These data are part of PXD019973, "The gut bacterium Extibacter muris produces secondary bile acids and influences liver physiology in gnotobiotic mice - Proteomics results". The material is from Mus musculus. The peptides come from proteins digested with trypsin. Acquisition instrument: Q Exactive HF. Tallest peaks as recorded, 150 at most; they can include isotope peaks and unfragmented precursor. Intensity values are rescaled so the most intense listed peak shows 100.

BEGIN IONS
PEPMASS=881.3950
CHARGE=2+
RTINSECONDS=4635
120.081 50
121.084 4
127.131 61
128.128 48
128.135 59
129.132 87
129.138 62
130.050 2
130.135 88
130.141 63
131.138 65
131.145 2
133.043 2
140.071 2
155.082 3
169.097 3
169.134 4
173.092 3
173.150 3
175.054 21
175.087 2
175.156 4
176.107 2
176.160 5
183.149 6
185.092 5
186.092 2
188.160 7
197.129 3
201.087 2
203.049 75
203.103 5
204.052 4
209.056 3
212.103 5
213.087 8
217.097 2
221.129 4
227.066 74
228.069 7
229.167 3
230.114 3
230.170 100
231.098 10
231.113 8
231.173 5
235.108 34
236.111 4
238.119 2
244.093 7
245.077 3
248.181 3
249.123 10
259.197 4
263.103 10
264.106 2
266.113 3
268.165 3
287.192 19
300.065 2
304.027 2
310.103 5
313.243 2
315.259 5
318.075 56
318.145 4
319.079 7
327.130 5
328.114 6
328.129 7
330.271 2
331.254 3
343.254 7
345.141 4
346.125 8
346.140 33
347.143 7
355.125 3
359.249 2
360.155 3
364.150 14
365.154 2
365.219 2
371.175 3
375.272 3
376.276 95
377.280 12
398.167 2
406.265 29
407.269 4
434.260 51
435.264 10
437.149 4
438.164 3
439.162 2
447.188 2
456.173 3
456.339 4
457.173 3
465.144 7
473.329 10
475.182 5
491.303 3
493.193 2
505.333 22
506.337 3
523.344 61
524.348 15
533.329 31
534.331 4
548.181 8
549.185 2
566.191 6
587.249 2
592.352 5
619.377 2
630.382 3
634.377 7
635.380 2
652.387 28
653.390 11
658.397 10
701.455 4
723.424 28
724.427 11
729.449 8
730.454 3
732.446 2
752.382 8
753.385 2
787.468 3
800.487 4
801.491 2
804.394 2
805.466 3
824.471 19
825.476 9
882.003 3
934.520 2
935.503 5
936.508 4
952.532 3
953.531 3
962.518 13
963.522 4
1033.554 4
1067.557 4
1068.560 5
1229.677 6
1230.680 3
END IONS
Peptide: [Acetyl]-C[Carbamidomethyl]DFTEDQTAEFK[TMT6plex]
Confidence in the match: 99%
Molecular formula: C73[13C]4H113N16[15N]O28S
Error: -0.7 ppm
Bond coverage: 11 of 11
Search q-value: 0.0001
From protein: Myosin light polypeptide 6 (Myl6, Q60605)
Taxon: Mus musculus
Stretches of unproven order: none
Assignments:
120.081	immonium F
121.084	immonium F iso1
127.131	tag reporter
128.128	tag reporter
128.135	tag reporter
129.132	tag reporter
129.138	tag reporter
130.135	tag reporter
130.141	tag reporter
131.138	tag reporter
131.145	tag reporter
133.043	immonium C(cam)
175.054	a1
203.049	b1
204.052	b1 iso1
230.170	cleaved tag
231.173	cleaved tag iso1
300.065	b2-H2O
318.075	b2
319.079	b2 iso1
327.130	internal-DQT-H2O
328.114	internal-TED-H2O
345.141	internal-DQT
346.125	internal-TED
346.140	internal-DFT-H2O
347.143	internal-DFT-H2O iso1
359.249	y1-NH3
364.150	internal-DFT
365.154	internal-DFT iso1
376.276	y1
377.280	y1 iso1
437.149	a3
465.144	b3
493.193	internal-DFTE
505.333	y2-H2O
506.337	y2-H2O iso1
523.344	y2
524.348	y2 iso1
548.181	b4-H2O
549.185	b4-H2O iso1
566.191	b4
634.377	y3-H2O
635.380	y3-H2O iso1
652.387	y3
653.390	y3 iso1
723.424	y4
724.427	y4 iso1
824.471	y5
825.476	y5 iso1
934.520	y6-H2O
935.503	y6-NH3
936.508	y6-NH3 iso1
952.532	y6
953.531	y6 iso1
1067.557	y7
Likely co-fragmented peptide: [TMT6plex]-GFVPVAPIC[Carbamidomethyl]TDK[TMT6plex]/2 at m/z 881.50, with b2 434.260, y2 491.303, b3 533.329, y3 592.352, b4 630.382, b5 729.449, y4 752.382, b6 800.487, y6 962.518, y7 1033.554, y9 1229.677